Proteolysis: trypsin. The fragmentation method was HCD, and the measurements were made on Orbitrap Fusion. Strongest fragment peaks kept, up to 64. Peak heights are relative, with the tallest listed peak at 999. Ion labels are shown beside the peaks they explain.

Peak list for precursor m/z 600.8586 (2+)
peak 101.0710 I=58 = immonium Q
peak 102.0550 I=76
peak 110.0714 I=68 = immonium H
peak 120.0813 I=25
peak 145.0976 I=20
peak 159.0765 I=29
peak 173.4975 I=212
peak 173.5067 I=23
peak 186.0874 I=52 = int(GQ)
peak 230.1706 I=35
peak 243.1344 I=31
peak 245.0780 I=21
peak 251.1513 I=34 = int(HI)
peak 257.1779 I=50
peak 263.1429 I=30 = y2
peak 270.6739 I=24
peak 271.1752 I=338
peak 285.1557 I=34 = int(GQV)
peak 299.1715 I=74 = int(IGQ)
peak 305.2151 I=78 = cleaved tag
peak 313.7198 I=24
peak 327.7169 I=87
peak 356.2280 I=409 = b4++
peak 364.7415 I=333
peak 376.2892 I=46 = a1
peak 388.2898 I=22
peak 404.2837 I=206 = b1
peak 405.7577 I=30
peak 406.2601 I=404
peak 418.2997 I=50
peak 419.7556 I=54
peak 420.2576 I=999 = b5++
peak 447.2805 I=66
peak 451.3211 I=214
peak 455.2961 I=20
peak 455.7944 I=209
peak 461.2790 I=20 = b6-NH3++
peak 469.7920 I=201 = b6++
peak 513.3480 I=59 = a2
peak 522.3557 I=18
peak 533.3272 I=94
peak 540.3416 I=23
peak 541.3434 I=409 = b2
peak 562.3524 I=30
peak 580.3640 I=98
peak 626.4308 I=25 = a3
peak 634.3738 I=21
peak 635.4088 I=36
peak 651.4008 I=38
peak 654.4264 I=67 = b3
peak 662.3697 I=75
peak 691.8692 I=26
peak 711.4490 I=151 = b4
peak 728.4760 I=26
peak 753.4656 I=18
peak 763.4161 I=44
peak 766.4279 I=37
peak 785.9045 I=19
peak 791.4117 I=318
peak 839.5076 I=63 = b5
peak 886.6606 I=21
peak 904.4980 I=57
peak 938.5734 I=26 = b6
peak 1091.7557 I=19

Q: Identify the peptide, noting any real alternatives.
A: [+304.2071]-VHIGQVIM
Estimated probability: 95%
Runners-up: nothing close

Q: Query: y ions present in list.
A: y2.

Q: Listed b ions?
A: b1, b2, b3, b4, b5 and b6.

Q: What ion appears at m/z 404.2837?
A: m/z 404.2837: b1, the first residue (V), charge 1+.

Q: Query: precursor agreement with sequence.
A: That is an error of +0.5 ppm, since the calculated m/z is 600.8583.